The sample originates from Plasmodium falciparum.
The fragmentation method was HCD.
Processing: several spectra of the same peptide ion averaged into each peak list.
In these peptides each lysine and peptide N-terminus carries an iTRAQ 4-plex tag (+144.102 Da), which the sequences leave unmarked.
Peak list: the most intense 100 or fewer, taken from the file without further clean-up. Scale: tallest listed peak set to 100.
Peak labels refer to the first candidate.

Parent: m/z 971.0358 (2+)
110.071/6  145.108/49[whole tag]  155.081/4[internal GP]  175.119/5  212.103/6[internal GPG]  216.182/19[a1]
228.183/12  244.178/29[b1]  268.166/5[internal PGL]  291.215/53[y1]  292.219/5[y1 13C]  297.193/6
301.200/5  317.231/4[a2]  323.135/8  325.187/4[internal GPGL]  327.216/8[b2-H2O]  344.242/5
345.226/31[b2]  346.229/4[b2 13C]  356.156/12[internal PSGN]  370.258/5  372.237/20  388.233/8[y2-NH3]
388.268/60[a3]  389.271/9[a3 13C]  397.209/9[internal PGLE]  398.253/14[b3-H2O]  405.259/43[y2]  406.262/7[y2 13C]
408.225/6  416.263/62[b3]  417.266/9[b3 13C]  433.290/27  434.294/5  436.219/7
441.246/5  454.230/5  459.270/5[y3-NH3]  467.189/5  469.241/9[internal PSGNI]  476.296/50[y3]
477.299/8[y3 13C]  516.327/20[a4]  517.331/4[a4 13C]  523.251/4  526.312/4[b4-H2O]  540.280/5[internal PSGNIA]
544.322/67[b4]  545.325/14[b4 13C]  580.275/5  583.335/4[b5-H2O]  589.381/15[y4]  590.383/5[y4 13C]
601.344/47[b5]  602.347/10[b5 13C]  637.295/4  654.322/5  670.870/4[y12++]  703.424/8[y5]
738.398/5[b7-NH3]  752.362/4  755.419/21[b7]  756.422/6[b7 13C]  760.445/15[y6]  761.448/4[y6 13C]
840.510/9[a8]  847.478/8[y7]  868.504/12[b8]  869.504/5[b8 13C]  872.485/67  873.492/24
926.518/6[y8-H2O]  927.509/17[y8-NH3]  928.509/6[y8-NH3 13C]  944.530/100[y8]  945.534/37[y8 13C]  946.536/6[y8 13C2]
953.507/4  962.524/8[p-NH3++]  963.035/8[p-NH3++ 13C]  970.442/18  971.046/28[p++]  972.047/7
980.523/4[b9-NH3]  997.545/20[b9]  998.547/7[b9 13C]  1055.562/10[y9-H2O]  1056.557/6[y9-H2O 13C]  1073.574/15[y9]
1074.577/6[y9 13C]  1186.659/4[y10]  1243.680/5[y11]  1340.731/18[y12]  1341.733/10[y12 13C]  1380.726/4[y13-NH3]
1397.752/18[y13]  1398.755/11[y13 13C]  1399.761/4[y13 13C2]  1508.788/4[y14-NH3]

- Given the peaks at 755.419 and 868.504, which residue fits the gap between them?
  Here the gap is 113.085, a match for leucine or isoleucine (L/I) with its residue mass of 113.084.

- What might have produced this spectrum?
  VTAQGPGLEPSGNIANK [99%]

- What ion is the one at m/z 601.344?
  The peak at m/z 601.344 is the ion b5, which here means the first 5 residues (VTAQG), charge 1+.

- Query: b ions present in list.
  b1, b2, b3, b4, b5, b7, b8 and b9.

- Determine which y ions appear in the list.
  y1, y2, y3, y4, y5, y6, y7, y8, y9, y10, y11, y12 and y13.